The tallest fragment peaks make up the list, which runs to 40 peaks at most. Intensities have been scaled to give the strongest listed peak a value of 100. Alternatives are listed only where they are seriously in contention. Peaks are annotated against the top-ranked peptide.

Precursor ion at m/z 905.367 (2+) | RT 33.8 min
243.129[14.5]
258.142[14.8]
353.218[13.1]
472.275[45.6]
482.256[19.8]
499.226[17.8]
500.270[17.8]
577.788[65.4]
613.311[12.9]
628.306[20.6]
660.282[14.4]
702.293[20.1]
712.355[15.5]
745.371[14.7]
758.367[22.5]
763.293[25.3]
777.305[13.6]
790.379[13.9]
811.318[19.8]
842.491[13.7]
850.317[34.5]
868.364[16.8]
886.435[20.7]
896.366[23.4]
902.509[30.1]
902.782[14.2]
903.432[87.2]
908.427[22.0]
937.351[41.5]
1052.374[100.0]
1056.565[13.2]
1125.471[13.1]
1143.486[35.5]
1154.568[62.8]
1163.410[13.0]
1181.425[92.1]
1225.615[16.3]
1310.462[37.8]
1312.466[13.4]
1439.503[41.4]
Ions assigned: b3 258.142 | b4-H2O 353.218 | a5 472.275 | b5-H2O 482.256 | b5 500.270 | b7 758.367 | y6 763.293 | y14-H2O++ 811.318 | y7 850.317 | prec-H2O++ 896.366 | y8 937.351 | y9 1052.374 | y10-H2O 1163.410 | y10 1181.425 | y11 1310.462 | y12 1439.503
Best hit: GLSLEEEDSSDDDENR
Chance of being right: 0.99
Monoisotopic mass: 1808.7184 Da | Matched intensity: 49% | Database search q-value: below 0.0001 | Neutral mass: 1808.719 Da | Residues whose order the peaks leave open: G1-S3, D11-R16

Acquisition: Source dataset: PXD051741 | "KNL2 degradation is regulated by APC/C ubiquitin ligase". Biological source: Arabidopsis thaliana. Experimental condition: extract: IgG bead affinity purification, in-gel tryptic digest. Digest: trypsin. Which instrument? maXis.